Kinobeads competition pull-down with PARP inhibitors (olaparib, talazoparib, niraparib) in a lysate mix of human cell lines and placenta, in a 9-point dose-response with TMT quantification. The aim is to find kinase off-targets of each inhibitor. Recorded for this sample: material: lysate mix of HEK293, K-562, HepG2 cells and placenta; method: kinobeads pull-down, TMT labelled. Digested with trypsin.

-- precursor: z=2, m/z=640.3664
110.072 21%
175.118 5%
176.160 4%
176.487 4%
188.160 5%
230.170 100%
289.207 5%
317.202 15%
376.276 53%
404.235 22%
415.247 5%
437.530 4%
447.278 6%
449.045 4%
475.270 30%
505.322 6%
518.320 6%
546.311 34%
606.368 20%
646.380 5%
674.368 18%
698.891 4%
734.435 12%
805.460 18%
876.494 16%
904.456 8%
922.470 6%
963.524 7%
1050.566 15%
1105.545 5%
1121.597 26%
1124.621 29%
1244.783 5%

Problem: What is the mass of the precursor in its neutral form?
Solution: 1278.718 Da, obtained as 2 × (m/z − 1.00728).

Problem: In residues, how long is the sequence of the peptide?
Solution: It has 8 residues.

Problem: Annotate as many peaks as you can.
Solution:
cleaved tag 230.170
a1 289.207
b1 317.202
y1 376.276
b2 404.235
a3 447.278
b3 475.270
y2 505.322
b4 546.311
y3 606.368
b5 674.368
y4 734.435
y5 805.460
y6 876.494
b7 904.456
y7 963.524

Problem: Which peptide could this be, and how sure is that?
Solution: (+229.16)-SSAAQTEK(+229.16) - near certain